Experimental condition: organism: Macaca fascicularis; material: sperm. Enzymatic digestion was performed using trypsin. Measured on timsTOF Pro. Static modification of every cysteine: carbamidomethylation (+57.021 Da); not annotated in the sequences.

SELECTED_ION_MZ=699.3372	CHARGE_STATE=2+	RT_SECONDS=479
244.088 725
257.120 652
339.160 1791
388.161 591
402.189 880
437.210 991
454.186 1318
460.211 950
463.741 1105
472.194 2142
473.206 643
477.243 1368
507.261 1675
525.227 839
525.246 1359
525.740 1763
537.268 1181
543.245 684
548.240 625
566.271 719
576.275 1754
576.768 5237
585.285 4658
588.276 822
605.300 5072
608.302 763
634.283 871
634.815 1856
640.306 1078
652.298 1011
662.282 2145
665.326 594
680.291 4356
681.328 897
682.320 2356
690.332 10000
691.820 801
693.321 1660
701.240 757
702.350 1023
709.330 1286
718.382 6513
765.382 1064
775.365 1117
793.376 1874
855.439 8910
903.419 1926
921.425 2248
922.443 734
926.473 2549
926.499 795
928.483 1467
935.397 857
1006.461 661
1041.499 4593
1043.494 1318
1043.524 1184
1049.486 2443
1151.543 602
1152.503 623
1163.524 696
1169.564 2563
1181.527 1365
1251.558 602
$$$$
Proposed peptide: EVQDAHIQQMAK, very high, 99%
Formula: C58H96N18O20S | Precursor error: -12.2 ppm | Intensity explained: 76%
Assigned peaks:
precursor-H2O++: 690.332
y7: 855.439
y6: 718.382
y10-NH3++: 576.768
y5: 605.300
y10++: 585.285
y9: 1041.499
b6: 680.291
y10: 1169.564
y8: 926.473
b9: 1049.486
b8: 921.425
b6-H2O: 662.282
b4: 472.194
b8-H2O: 903.419
b7: 793.376
y11++: 634.815
b3-H2O: 339.160
y10-H2O++: 576.275
HIQQ internal: 507.261
y4: 477.243
b9++: 525.246
b4-H2O: 454.186
b7-H2O: 775.365
y8++: 463.741
a7: 765.382
a6: 652.298
DAHI internal: 437.210
y4-NH3: 460.211
b5-H2O: 525.227
y5-NH3: 588.276
QD internal: 244.088
QQ internal: 257.120
y10-H2O: 1151.543
b11: 1251.558
QQM internal: 388.161